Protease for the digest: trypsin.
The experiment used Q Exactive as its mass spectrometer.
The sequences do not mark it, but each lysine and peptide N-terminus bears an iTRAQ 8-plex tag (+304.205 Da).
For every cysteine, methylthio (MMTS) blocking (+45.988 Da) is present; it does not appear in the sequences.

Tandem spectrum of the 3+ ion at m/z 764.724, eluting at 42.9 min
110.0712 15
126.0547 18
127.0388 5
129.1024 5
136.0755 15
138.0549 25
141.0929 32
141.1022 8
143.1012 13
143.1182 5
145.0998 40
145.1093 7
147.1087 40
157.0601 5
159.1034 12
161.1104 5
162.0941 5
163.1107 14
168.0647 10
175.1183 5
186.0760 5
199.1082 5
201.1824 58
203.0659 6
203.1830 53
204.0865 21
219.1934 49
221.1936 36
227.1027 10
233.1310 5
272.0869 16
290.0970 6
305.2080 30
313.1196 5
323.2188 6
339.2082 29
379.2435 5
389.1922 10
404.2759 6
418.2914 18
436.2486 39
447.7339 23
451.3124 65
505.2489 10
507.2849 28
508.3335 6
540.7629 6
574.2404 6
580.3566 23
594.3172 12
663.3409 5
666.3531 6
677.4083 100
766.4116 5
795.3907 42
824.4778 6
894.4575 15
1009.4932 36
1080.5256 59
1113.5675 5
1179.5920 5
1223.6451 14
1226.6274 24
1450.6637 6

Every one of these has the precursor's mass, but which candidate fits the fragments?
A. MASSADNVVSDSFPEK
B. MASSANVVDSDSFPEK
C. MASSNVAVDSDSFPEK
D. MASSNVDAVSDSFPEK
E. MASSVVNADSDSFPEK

Option: D; peptide: MASSNVDAVSDSFPEK. Tally of matched b and y ions: 11 for A, 10 for B, 12 for C, 14 for D and 10 for E.

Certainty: very high, 99%
Ions assigned: internal SDS-H2O 272.0869; internal SDS 290.0970; whole tag 305.2080; y3++ 339.2082; b1 436.2486; y1 451.3124; y6-NH3++ 505.2489; b2 507.2849; y2 580.3566; b3 594.3172; b4-H2O 663.3409; y3 677.4083; b5 795.3907; y4 824.4778; b6 894.4575; b7 1009.4932; b8 1080.5256; y7 1113.5675; b9 1179.5920; b12-H2O 1450.6637